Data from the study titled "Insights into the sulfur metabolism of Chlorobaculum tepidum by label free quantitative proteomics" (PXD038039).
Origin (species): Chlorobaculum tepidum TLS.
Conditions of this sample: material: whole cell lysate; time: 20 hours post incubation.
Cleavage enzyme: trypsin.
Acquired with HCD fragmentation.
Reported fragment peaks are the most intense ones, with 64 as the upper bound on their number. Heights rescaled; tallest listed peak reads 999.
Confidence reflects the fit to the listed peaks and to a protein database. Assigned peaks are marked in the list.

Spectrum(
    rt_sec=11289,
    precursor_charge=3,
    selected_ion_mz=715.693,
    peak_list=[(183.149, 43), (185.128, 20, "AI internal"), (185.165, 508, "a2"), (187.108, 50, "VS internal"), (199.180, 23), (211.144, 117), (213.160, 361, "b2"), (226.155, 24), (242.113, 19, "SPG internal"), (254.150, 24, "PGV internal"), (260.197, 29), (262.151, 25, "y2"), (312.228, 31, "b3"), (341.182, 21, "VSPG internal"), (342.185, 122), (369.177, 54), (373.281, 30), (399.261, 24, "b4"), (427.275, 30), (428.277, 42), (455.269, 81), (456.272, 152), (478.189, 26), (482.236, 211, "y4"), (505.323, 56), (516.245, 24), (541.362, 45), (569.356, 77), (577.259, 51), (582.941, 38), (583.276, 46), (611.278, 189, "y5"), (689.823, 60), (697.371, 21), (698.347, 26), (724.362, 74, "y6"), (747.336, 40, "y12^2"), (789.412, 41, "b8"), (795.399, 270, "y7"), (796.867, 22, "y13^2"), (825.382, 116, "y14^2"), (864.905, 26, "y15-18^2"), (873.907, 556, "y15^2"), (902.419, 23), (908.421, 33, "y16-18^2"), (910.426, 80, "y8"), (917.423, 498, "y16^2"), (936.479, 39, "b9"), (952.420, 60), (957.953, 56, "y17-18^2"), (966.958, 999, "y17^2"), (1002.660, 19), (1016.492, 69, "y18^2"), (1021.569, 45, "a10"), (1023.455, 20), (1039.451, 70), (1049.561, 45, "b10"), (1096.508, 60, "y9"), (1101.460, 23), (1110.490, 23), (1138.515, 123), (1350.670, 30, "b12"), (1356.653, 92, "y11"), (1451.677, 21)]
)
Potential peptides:
#1 LVVSPGVDFIWDAIEGYSR, carrying a sodium ion in place of a proton (+21.982 Da) at an undetermined site 90%
Taxon: Chlorobaculum tepidum
Precursor neutral mass: 2144.057 Da